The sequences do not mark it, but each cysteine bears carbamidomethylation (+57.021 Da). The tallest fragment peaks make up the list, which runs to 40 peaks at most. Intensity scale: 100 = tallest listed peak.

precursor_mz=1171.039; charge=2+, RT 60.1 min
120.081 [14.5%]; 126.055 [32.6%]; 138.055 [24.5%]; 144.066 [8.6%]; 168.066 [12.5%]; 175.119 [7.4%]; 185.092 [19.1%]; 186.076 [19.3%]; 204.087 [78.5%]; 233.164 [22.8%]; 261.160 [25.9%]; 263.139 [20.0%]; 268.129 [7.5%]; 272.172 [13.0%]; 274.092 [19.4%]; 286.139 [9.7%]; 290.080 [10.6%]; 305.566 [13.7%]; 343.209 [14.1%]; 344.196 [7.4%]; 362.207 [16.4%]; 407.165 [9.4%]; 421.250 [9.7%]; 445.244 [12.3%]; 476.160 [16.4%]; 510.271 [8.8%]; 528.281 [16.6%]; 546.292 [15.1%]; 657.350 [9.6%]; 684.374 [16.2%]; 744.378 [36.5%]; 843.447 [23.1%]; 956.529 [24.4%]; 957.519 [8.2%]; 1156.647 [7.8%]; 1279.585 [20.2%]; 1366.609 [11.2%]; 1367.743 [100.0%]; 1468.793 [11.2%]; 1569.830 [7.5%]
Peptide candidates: {"CEWLCLLSPSGPVCTCPNGK[Label:13C(6)]": 0.75}
Precursor neutral mass: 2340.063 Da
Fragment assignments: {"y4": 421.250, "y12": 1279.585, "y13": 1366.609, "b2": 290.080, "b3": 476.160}

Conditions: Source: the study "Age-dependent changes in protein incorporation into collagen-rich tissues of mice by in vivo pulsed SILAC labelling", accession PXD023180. The sample was prepared from Mus musculus. The sample: treatment: pulsed SILAC heavy lysine diet. Proteolysis was carried out with trypsin. Fragmentation by HCD.